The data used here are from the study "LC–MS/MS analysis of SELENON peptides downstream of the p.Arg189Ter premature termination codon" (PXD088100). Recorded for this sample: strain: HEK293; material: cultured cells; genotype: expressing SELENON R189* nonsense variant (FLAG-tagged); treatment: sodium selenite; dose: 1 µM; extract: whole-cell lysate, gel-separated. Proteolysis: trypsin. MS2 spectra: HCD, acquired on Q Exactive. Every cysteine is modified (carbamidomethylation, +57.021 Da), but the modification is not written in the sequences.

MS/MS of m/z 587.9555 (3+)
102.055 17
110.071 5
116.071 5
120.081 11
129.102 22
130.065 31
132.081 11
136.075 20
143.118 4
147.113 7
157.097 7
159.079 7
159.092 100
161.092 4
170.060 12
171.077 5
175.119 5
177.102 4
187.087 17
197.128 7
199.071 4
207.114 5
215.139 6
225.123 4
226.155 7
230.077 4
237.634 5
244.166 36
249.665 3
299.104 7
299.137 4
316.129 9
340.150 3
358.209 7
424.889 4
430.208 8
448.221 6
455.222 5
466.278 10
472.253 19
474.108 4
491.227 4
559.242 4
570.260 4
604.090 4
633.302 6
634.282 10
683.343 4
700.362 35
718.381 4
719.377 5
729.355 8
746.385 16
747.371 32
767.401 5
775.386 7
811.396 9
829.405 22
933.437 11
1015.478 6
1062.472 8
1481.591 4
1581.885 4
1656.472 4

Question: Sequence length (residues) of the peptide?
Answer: It has 15 residues.

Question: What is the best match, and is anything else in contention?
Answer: KGFN(deam)EGLWEIDNNPK
Certainty: 95%

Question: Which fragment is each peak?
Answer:
102.055,imm. E
120.081,imm. F
129.102,y1-H2O
147.113,y1
159.092,imm. W
226.155,y2-H2O
230.077,DN internal
244.166,y2
316.129,WE internal
358.209,y3
430.208,b4-H2O
448.221,b4
455.222,y4-NH3
472.253,y4
559.242,b5-H2O
570.260,y5-NH3
634.282,b6
683.343,y6-NH3
700.362,y6
719.377,a7
729.355,b7-H2O
747.371,b7
811.396,y7-H2O
829.405,y7
933.437,b8
1015.478,y8
1062.472,b9

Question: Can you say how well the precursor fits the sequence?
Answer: A theoretical m/z of 587.9529 puts the error at +4.4 ppm.

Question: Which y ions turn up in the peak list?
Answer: y1, y2, y3, y4, y6, y7 and y8.

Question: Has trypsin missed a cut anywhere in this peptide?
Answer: The number of missed sites is 1: after K1.

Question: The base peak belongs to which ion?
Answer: m/z 159.092, ion imm. W, the immonium ion of tryptophan.